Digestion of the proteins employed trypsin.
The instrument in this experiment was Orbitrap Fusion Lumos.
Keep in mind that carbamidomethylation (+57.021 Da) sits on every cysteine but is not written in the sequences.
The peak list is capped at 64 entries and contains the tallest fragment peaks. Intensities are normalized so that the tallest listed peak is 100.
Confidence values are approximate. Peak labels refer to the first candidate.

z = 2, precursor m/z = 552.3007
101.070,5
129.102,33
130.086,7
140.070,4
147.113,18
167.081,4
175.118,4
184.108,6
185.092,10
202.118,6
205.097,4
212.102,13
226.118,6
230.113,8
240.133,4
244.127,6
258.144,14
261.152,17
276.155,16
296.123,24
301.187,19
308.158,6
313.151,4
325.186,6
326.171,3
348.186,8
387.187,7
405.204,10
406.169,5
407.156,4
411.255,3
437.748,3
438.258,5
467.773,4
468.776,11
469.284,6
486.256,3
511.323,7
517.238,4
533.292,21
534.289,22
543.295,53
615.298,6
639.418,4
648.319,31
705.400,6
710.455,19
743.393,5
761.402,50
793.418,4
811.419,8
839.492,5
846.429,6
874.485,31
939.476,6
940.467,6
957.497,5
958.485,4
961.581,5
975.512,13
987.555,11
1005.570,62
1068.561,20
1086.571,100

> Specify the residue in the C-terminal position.
Lysine, i.e. K.

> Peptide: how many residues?
9 residues.

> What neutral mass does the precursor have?
The calculation (m/z − 1.00728) × 2 returns 1102.587 Da.

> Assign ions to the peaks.
147.113 [y1 +K]; 276.155 [y2 +E]; 533.292 [y4 +KE]; 648.319 [y5 +D]; 761.402 [y6 +L]; 874.485 [y7 +I]; 437.748 [y7²⁺]; 230.113 [b2 +QT]; 129.102 [y1-H2O]; 130.086 [y1-NH3]; 258.144 [y2-H2O]; 387.187 [y3-H2O]; 743.393 [y6-H2O]; 212.102 [b2-H2O]; 325.186 [b3-H2O]; 326.171 [b3-NH3]; 811.419 [b7-NH3]; 939.476 [b8-H2O]; 940.467 [b8-NH3]; 101.070 [a1]; 202.118 [a2]; 543.295 [p-H2O²⁺]; 486.256 [int(LDKE)]

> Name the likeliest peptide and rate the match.
QTILDKEEK - near certain, 99%

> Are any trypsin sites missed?
Yes: after K6 (1 in all).

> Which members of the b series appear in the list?
b2.